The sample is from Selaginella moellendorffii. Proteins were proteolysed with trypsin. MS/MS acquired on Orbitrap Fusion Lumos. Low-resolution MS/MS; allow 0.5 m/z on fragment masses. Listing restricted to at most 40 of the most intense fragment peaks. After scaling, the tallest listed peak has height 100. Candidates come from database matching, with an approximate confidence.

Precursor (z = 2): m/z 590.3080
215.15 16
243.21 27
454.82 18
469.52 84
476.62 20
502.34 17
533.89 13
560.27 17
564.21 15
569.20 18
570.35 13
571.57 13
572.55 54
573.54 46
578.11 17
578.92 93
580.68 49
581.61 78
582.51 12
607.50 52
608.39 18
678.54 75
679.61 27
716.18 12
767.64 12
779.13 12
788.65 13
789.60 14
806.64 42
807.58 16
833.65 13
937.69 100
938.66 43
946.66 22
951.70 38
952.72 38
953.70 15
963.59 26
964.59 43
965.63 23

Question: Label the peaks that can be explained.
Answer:
y5	607.50
y6 +A	678.54
y7 +Q	806.64
y8 +M	937.69
y8^2	469.52
y9^2 +E	533.89
b2 +LE	243.21
b4 +MQ	502.34
b7 +APY	833.65
b8 +I	946.66
y7-H2O	788.65
y7-NH3	789.60
prec-H2O^2	581.61
y5 13C	608.39
y6 13C	679.61
y7 13C	807.58
y8 13C	938.66

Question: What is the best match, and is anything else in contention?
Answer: LEMQAPYISK (0.99)

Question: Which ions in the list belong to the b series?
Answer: b2, b4, b7 and b8.

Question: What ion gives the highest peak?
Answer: What appears at m/z 937.69 is y8, namely the last 8 residues (MQAPYISK), charge 1+.

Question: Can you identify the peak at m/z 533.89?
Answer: At m/z 533.89: y9^2, corresponding to the last 9 residues (EMQAPYISK), charge 2+.

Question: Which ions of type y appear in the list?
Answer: y5, y6, y7, y8 and y9.